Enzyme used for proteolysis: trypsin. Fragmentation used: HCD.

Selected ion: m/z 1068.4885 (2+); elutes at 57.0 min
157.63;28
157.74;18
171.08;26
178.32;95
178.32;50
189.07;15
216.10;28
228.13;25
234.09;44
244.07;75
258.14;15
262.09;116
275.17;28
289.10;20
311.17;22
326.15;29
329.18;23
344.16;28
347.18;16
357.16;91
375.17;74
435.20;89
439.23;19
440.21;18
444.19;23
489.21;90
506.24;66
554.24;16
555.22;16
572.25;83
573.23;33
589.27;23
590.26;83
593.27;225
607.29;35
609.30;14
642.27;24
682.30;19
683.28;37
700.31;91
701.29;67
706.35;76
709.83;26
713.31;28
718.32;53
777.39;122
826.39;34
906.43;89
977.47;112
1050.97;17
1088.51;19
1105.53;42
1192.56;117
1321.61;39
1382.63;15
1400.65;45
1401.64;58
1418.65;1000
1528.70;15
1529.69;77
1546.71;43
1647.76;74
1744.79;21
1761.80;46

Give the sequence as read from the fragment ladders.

The precursor, m/z 1068.4885 with charge state 2+, has neutral mass 2134.962 Da.

Series: y; read from: C-terminus; start: water plus a proton (19.018):
y2 275.17: +256.15 = perhaps K + Q (order unknown)
y3 435.20: +160.03 = C(+57.02)
y4 506.24: +71.04 = A
y5 593.27: +87.03 = S
y6 706.35: +113.08 = L/I
y7 777.39: +71.04 = A
y8 906.43: +129.04 = E
y9 977.47: +71.04 = A
y10 1105.53: +128.06 = Q
y11 1192.56: +87.03 = S
y12 1321.61: +129.05 = E
y13 1418.65: +97.04 = P
y14 1546.71: +128.06 = Q
y15 1647.76: +101.05 = T
y16 1761.80: +114.04 = N
Interval from the last y ion to the full peptide (MH+): 374.17 = unidentified residues

b series, N-terminal end first, starting from the mass of a proton (1.007):
b2 262.09: +261.08 = perhaps C(+57.02) + T, or M(+15.99) + N (order unknown)
b3 375.17: +113.08 = L/I
b4 489.21: +114.04 = N
b5 590.26: +101.05 = T
b6 718.32: +128.06 = Q

Combined: {261.08}LNTQPESQAEALSAC[+57.0215]{256.15}. These steps give only the mass of each gap. L = Leu or Ile.

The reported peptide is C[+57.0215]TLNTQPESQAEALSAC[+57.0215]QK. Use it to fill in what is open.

The gap of 261.08 is C[+57.0215]T, calculated 261.078.
The gap of 256.15 is QK, calculated 256.154.
The whole peptide comes to 2134.962 Da, against 2134.962 measured.

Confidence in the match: good, 95%
Peak assignments: {"y13": 1418.65, "y5": 593.27, "y7": 777.39, "y11": 1192.56, "b2": 262.09, "y9": 977.47, "b6-H2O": 700.31, "b3-H2O": 357.16, "b4": 489.21, "y8": 906.43, "y3": 435.20, "b5-H2O": 572.25, "b5": 590.26, "y14-NH3": 1529.69, "y6": 706.35, "b2-H2O": 244.07, "y15": 1647.76, "b3": 375.17, "b6-NH3": 701.29, "y4": 506.24, "y13-NH3": 1401.64, "b6": 718.32, "y16": 1761.80, "y13-H2O": 1400.65, "a2": 234.09, "y14": 1546.71, "y10": 1105.53, "y12": 1321.61, "b5-NH3": 573.23, "int(NTQ-H2O)": 326.15, "int(NT)": 216.10, "y2": 275.17, "int(NTQ)": 344.16, "y13++": 709.83, "int(LN)": 228.13, "int(PESQAE)": 642.27, "int(TLN)": 329.18, "int(TLN-H2O)": 311.17, "y16-NH3": 1744.79, "int(C[+57.0215]Q)": 289.10, "y10-NH3": 1088.51, "a3": 347.18, "y2-NH3": 258.14, "y14-H2O": 1528.70}